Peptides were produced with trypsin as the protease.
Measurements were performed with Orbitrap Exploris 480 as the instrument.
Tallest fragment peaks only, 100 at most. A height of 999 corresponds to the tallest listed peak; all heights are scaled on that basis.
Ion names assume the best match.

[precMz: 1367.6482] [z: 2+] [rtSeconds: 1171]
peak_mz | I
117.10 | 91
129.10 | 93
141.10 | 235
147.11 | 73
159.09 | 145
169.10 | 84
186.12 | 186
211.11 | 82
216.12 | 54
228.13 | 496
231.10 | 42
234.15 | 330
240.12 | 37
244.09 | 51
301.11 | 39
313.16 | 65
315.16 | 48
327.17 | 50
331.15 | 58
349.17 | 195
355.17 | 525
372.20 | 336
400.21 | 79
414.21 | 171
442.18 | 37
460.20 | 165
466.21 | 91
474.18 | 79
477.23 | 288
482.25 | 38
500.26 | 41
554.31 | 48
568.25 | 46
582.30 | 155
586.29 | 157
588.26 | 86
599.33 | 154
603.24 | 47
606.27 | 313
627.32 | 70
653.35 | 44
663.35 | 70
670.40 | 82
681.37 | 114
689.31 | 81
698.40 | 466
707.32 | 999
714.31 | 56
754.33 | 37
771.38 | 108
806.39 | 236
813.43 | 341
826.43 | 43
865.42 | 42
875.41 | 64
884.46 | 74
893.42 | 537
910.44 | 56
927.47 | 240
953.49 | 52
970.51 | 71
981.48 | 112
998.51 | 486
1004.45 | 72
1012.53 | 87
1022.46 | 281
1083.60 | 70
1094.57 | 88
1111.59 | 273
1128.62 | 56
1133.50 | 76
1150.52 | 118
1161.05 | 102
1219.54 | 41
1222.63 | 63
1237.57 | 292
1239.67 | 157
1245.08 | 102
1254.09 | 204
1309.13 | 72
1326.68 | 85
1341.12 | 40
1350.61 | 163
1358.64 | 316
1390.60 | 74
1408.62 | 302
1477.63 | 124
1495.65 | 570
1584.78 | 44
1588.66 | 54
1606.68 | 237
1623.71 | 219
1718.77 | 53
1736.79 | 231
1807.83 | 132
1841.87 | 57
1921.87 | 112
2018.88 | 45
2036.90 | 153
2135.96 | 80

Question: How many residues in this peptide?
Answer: A total of 24 residues.

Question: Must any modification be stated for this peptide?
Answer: Yes, carbamidomethylation on K4.

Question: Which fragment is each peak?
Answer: y2 +SK = 234.15 | y3 +D = 349.17 | y4 +Q = 477.23 | y5 +E = 606.27 | y6 +T = 707.32 | y7 +V = 806.39 | y8 +S = 893.42 | y9 +E = 1022.46 | y10 +Q = 1150.52 | y13 +GNS = 1408.62 | y14 +S = 1495.65 | y15 +Q = 1623.71 | y16 +L = 1736.79 | y17 +A = 1807.83 | y18 +N = 1921.87 | y19 +D = 2036.90 | y20 +V = 2135.96 | y21++ +K[+57.0215] = 1161.05 | y22++ +W = 1254.09 | b2 +VQ = 228.13 | b3 +W = 414.21 | b4 +K[+57.0215] = 599.33 | b5 +V = 698.40 | b6 +D = 813.43 | b7 +N = 927.47 | b8 +A = 998.51 | b9 +L = 1111.59 | b11 +QS = 1326.68 | b14 +GNS = 1584.78 | b16 +QE = 1841.87 | y4-NH3 = 460.20 | y5-H2O = 588.26 | y6-H2O = 689.31 | y8-H2O = 875.41 | y9-H2O = 1004.45 | y10-NH3 = 1133.50 | y11-H2O = 1219.54 | y13-H2O = 1390.60 | y14-H2O = 1477.63 | y15-NH3 = 1606.68 | y16-H2O = 1718.77 | y19-H2O = 2018.88 | y22-H2O++ = 1245.08 | b2-NH3 = 211.11 | b4-NH3 = 582.30 | b5-NH3 = 681.37 | b7-NH3 = 910.44 | b8-NH3 = 981.48 | b9-NH3 = 1094.57 | b10-NH3 = 1222.63 | a8 = 970.51 | precursor-H2O++ = 1358.64 | internal TE = 231.10 | internal QD = 244.09 | internal DNA = 301.11 | internal WK[+57.0215] = 372.20 | internal TEQD = 474.18 | internal QWK[+57.0215] = 500.26 | imm(W) = 159.09

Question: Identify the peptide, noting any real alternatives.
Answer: VQWK[+57.0215]VDNALQSGNSQESVTEQDSK, 90%